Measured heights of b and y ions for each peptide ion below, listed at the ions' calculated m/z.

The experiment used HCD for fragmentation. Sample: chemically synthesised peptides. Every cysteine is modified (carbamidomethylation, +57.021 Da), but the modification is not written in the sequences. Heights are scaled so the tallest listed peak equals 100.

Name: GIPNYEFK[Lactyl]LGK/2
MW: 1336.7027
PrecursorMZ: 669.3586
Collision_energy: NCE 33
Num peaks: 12
147.113 16 y1
171.113 8 b2
204.134 44 y2
317.218 43 y3
517.334 34 y4
584.306 100 y9^2
664.403 64 y5
793.445 53 y6
956.509 100 y7
1021.499 3 b8
1070.552 97 y8
1167.604 45 y9

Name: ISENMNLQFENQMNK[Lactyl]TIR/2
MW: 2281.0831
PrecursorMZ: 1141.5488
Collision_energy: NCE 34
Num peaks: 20
175.119 48 y1
201.123 11 b2
288.203 13 y2
389.251 35 y3
444.209 14 b4
575.249 10 b5
589.367 19 y4
689.292 12 b6
703.410 27 y5
802.376 10 b7
834.450 31 y6
962.509 28 y7
1076.552 52 y8
1205.594 69 y9
1352.663 100 y10
1480.721 73 y11
1593.805 38 y12
1693.731 5 b14
1707.848 21 y13
1838.889 7 y14

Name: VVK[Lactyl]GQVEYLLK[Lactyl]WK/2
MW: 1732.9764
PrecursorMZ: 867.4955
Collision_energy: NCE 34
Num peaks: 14
147.113 48 y1
199.144 45 b2
333.192 61 y2
399.260 45 b3
456.282 10 b4
533.308 87 y3
646.392 39 y4
759.476 28 y5
922.540 39 y6
1051.582 65 y7
1150.651 52 y8
1278.709 15 y9
1335.731 100 y10
1535.847 39 y11

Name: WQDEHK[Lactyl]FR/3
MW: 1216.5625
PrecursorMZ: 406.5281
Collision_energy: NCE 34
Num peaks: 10
175.119 54 y1
315.145 1 b2
322.187 65 y2
330.185 43 y4^2
394.706 4 y5^2
452.220 8 y6^2
522.303 100 y3
659.362 35 y4
788.405 16 y5
903.432 11 y6

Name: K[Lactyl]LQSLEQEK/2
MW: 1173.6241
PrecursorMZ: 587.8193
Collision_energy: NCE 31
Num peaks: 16
147.113 90 y1
267.132 4 y4^2
276.155 18 y2
314.207 52 b2
367.190 7 y6^2
386.216 100 b6^2
404.214 32 y3
442.266 10 b3
487.761 25 y8^2
529.298 19 b4
533.257 24 y4
642.382 10 b5
646.341 10 y5
733.373 57 y6
861.431 48 y7
974.515 24 y8

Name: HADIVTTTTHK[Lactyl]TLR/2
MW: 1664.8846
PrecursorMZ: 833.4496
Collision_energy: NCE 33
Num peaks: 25
175.119 12 y1
209.103 98 b2
288.203 3 y2
324.130 77 b3
389.251 8 y3
437.214 63 b4
536.283 33 b5
565.812 3 y9^2
589.367 8 y4
615.346 3 y10^2
637.330 7 b6
671.888 2 y11^2
726.426 12 y5
729.402 4 y12^2
764.920 7 y13^2
827.473 14 y6
928.521 21 y7
940.473 2 b9
1029.569 35 y8
1130.616 100 y9
1229.685 81 y10
1342.769 33 y11
1457.796 64 y12
1491.780 2 b13
1528.833 25 y13

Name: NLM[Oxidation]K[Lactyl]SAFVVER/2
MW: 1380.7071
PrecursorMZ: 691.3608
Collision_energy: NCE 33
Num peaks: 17
175.119 36 y1
228.134 20 b2
304.162 15 y2
375.170 22 b3
403.230 25 y3
502.298 17 y4
504.280 3 y8^2
575.286 5 b4
577.797 10 y9^2
634.339 4 y10^2
649.367 30 y5
662.318 5 b5
720.404 38 y6
733.355 7 b6
807.436 100 y7
1007.552 84 y8
1154.587 21 y9

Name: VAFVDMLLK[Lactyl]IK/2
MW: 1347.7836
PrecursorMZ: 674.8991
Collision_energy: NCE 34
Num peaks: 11
147.113 77 y1
171.113 99 b2
260.197 28 y2
318.181 64 b3
460.313 26 y3
573.397 29 y4
686.481 28 y5
817.522 29 y6
932.549 100 y7
1031.617 35 y8
1178.685 25 y9

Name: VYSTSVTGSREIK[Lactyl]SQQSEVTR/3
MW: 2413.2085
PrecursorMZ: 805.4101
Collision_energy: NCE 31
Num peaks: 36
175.119 24 y1
263.139 33 b2
276.167 14 y2
350.171 8 b3
375.235 3 y3
424.217 1 y7^2
451.219 1 b4
467.733 1 y8^2
504.278 5 y4
591.310 17 y5
624.333 2 y10^2
637.319 1 b6
640.828 1 b12^2
719.368 15 y6
738.367 2 b7
740.886 2 b13^2
766.905 3 y12^2
795.388 1 b8
810.421 6 y13^2
838.932 27 y14^2
847.427 2 y7
848.431 3 b15^2
889.456 42 y15^2
934.459 13 y8
938.990 22 y16^2
982.506 46 y17^2
1033.030 26 y18^2
1076.546 100 y19^2
1120.556 2 b20^2
1134.575 3 y9
1158.077 7 y20^2
1167.564 1 b11
1247.659 1 y10
1280.648 1 b12
1376.702 3 y11
1480.764 2 b13